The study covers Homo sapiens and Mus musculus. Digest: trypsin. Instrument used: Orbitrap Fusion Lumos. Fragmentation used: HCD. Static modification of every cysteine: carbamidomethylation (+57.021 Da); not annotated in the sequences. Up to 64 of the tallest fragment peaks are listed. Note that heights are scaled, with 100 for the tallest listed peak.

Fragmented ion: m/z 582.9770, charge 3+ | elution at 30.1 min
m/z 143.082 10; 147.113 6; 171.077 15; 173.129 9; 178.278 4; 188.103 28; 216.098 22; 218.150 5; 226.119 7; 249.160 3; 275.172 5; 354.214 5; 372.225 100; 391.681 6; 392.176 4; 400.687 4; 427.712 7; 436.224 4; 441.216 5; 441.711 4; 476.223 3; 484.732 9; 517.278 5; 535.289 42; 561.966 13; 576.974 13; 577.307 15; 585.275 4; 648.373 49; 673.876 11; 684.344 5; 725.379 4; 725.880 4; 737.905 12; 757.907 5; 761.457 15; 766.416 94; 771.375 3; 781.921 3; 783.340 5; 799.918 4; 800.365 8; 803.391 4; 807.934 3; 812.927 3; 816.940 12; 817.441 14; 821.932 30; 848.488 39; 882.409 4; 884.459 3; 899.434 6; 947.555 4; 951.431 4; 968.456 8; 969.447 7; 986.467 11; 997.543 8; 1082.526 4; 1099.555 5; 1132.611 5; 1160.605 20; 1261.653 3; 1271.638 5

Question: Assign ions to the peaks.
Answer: y1 at 147.113, a2 at 188.103, b2 at 216.098, y2 at 218.150, int PGA at 226.119, y3 at 275.172, y4-H2O at 354.214, y4 at 372.225, b7-H2O++ at 391.681, b7-NH3++ at 392.176, b7++ at 400.687, b8-H2O++ at 441.216, b8-NH3++ at 441.711, b9-H2O++ at 484.732, y5 at 535.289, p-H2O+++ at 576.974, p-NH3+++ at 577.307, y6 at 648.373, y12++ at 673.876, y13++ at 737.905, y14-NH3++ at 757.907, y7 at 761.457, y14++ at 766.416, b7-NH3 at 783.340, b7 at 800.365, y15-H2O++ at 807.934, y15++ at 816.940, y15++ isotope at 817.441, y8 at 848.488, b8-NH3 at 882.409, b8 at 899.434, y9 at 947.555, b9-H2O at 968.456, b9-NH3 at 969.447, b9 at 986.467, b10-NH3 at 1082.526, b10 at 1099.555

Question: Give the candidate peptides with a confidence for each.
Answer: NTGQNREVSILYPGAK (99%)

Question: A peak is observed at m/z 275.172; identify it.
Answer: m/z 275.172, ion y3, the last 3 residues (GAK), charge 1+.

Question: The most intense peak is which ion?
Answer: It is y4 at m/z 372.225: the last 4 residues (PGAK), charge 1+.

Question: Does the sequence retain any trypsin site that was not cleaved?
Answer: Cleavage was missed after R6, for a total of 1.

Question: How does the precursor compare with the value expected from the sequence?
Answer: Against the calculated m/z of 582.9760, the error is +1.8 ppm.